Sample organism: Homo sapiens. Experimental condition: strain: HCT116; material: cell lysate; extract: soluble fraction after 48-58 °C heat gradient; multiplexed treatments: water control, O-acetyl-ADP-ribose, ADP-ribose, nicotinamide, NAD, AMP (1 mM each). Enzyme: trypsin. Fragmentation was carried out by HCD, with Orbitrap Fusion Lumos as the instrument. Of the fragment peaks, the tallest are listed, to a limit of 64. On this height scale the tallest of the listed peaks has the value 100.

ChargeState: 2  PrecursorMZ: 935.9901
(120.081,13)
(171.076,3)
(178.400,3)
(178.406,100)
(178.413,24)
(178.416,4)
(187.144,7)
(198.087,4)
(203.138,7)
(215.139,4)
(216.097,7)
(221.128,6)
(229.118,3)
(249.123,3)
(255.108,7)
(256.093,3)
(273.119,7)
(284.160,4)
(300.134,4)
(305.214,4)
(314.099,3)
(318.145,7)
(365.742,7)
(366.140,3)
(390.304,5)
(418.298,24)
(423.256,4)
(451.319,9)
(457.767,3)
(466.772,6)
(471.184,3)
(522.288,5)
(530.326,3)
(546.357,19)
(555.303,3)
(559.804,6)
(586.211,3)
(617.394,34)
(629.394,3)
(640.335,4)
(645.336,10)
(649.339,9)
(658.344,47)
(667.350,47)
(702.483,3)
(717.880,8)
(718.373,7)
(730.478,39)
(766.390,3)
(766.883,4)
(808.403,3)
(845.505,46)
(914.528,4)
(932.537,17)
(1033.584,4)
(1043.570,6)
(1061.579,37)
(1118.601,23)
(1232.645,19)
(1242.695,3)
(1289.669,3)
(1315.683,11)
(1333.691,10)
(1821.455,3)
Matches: {"(tmtpro)-IQALDSEGNTFSTLA": 0.99}
Modified residues: a TMTpro tag on the N-terminus | Matched intensity: 51% | Backbone bonds with an ion: 11 of 14 | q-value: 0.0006 | Taxon: Homo sapiens | Stretches of unproven order: F11-T13, L14-A15
Fragment assignments:
(120.081,13) "imm(F)"
(171.076,3) "?"
(178.400,3) "?"
(178.406,100) "?"
(178.413,24) "?"
(178.416,4) "?"
(187.144,7) "int. TL-CO"
(198.087,4) "int. NT-H2O"
(203.138,7) "y2"
(215.139,4) "int. TL"
(216.097,7) "int. NT"
(221.128,6) "int. TF-CO"
(229.118,3) "int. LD"
(249.123,3) "int. TF"
(255.108,7) "int. GNT-H2O"
(256.093,3) "?"
(273.119,7) "int. GNT"
(284.160,4) "?"
(300.134,4) "?"
(305.214,4) "cleaved tag"
(314.099,3) "?"
(318.145,7) "?"
(365.742,7) "?"
(366.140,3) "?"
(390.304,5) "a1"
(418.298,24) "b1"
(423.256,4) "?"
(451.319,9) "?"
(457.767,3) "?"
(466.772,6) "?"
(471.184,3) "?"
(522.288,5) "?"
(530.326,3) "?"
(546.357,19) "b2"
(555.303,3) "?"
(559.804,6) "?"
(586.211,3) "?"
(617.394,34) "b3"
(629.394,3) "?"
(640.335,4) "?"
(645.336,10) "?"
(649.339,9) "?"
(658.344,47) "?"
(667.350,47) "?"
(702.483,3) "a4"
(717.880,8) "?"
(718.373,7) "?"
(730.478,39) "b4"
(766.390,3) "?"
(766.883,4) "?"
(808.403,3) "?"
(845.505,46) "b5"
(914.528,4) "b6-H2O"
(932.537,17) "b6"
(1033.584,4) "a7"
(1043.570,6) "b7-H2O"
(1061.579,37) "b7"
(1118.601,23) "b8"
(1232.645,19) "b9"
(1242.695,3) "?"
(1289.669,3) "?"
(1315.683,11) "b10-H2O"
(1333.691,10) "b10"
(1821.455,3) "?"